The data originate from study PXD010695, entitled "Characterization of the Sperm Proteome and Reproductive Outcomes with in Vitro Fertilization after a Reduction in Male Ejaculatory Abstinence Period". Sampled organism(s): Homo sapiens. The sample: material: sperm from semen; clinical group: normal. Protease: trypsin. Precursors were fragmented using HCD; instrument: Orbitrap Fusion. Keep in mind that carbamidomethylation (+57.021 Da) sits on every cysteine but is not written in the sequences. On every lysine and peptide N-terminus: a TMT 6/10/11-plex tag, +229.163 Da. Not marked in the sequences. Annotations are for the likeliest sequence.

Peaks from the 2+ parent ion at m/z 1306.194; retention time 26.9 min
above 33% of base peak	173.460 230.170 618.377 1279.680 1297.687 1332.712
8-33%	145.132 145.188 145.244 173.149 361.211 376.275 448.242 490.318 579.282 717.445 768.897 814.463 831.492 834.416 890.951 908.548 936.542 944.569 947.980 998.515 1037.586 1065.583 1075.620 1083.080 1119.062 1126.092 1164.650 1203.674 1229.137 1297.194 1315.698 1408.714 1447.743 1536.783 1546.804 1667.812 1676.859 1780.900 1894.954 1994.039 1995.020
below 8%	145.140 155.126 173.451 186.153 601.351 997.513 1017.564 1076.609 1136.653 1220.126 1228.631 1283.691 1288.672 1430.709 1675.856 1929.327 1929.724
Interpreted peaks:
y_1 +K 376.28
y_2 +N 490.32
y_3 +Q 618.38
y_4 +V 717.45
y_5 +N 831.49
y_6 +L 944.57
y_7 +M 1075.62
y_8 +Q 1203.67
y_9 +E 1332.71
y_10 +D 1447.74
y_11 +V 1546.80
y_12 +E 1675.86
y_15 2+ +SMK 1126.09
b_1 +M 361.21
b_2 +S 448.24
b_3 +M 579.28
b_4 +K 936.54
b_5 +E 1065.58
b_6 +V 1164.65
b_7 +D 1279.68
b_8 +E 1408.71
b_9 +Q 1536.78
b_9 2+ 768.90
b_10 +M 1667.81
b_10 2+ 834.42
b_11 +L 1780.90
b_11 2+ 890.95
b_12 +N 1894.95
b_12 2+ 947.98
b_13 +V 1994.04
b_13 2+ 997.51
y_3-NH3 601.35
y_5-NH3 814.46
y_9-NH3 1315.70
y_10-NH3 1430.71
a_4 908.55
a_5 1037.59
a_6 1136.65
parent-H2O 2+ 1297.19
parent-NH3 2+ 1297.69
cleaved tag 230.17
y_12 13C 1676.86
Potential peptides: {"MSMKEVDEQMLNVQNK": "99%"}
Mods: only the fixed ones
Elemental formula: C102[13C]12H194N25[15N]3O34S3
Calculated mass: 2610.3788 Da
Explained intensity: 77%
Bonds covered: 15 of 15
Stretches of unproven order: none